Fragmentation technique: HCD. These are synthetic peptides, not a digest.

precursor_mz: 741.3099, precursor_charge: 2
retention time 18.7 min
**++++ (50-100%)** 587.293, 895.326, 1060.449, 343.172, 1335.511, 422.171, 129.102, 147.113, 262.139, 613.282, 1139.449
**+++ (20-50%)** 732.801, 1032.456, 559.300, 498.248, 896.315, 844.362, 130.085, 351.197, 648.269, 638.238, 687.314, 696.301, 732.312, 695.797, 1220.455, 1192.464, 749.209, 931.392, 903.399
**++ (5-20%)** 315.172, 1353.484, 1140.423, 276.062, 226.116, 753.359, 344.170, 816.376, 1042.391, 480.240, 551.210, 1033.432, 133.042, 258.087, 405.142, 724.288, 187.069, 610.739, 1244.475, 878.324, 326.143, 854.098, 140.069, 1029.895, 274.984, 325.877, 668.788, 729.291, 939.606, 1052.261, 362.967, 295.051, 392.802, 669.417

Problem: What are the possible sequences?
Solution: GERPFPC(cam)SEC(cam)DK, confident

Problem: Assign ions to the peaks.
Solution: y1-H2O = 129.102 | y1-NH3 = 130.085 | Imm-C(cam) = 133.042 | y1 = 147.113 | b2 = 187.069 | y2 = 262.139 | C(cam)D internal = 276.062 | a3 = 315.172 | b3-NH3 = 326.143 | b3 = 343.172 | y3-NH3 = 405.142 | y3 = 422.171 | y4 = 551.210 | a5 = 559.300 | b5 = 587.293 | b10²⁺ = 610.739 | y5 = 638.238 | y10²⁺ = 648.269 | precursor-H2O²⁺ = 732.312 | precursor-NH3²⁺ = 732.801 | a7 = 816.376 | b7 = 844.362 | y7 = 895.326 | b8 = 931.392 | a9 = 1032.456 | y8 = 1042.391 | b9 = 1060.449 | y9 = 1139.449 | b11 = 1335.511

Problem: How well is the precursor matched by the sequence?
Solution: The m/z should be 741.3110 in theory, so the error is -1.5 ppm.

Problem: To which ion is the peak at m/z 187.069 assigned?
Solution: The m/z 187.069 peak is b2, meaning the first 2 residues (GE), charge 1+.

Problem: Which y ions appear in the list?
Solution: y1, y2, y3, y4, y5, y7, y8, y9 and y10.